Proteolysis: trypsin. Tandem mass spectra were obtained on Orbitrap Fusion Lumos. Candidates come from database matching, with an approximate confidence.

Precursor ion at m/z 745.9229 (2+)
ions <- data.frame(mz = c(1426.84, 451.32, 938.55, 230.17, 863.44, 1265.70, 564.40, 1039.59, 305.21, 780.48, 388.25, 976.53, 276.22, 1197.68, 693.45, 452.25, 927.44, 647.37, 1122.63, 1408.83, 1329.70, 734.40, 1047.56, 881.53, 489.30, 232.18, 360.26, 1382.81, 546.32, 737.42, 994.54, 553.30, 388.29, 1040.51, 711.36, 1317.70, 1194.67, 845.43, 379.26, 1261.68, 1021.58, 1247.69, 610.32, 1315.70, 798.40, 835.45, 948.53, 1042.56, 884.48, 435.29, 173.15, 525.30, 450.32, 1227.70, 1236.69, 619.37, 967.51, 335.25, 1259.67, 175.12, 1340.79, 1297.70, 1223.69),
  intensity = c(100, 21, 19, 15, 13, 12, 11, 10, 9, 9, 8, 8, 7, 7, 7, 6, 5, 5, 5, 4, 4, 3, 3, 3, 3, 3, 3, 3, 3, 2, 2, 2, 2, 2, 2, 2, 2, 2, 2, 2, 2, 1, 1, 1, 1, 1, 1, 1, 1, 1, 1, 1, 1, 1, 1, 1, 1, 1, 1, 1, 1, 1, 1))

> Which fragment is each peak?
451.32 (y1 +K[TMTpro]), 564.40 (y2 +L), 693.45 (y3 +E), 780.48 (y4 +S), 881.53 (y5 +T), 938.55 (y6 +G), 1039.59 (y7 +T), 452.25 (b1 +[TMTpro]-M[Oxidation]), 553.30 (b2 +T), 610.32 (b3 +G), 711.36 (b4 +T), 798.40 (b5 +S), 927.44 (b6 +E), 1021.58 (y7-H2O), 489.30 (b2-CH4SO), 546.32 (b3-CH4SO), 647.37 (b4-CH4SO), 734.40 (b5-CH4SO), 863.44 (b6-CH4SO), 976.53 (b7-CH4SO), 525.30 (a2), 305.21 (tag ion)

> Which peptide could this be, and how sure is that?
[TMTpro]-M[Oxidation]TGTSELK[TMTpro]
ID confidence: 0.99

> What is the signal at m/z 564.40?
The peak at m/z 564.40 is assigned to y2, which represents the last 2 residues (LK), charge 1+.

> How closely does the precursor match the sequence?
The mass error is +0.3 ppm, as the calculated m/z is 745.9226.

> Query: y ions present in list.
y1, y2, y3, y4, y5, y6 and y7.

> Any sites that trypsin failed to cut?
No site was missed.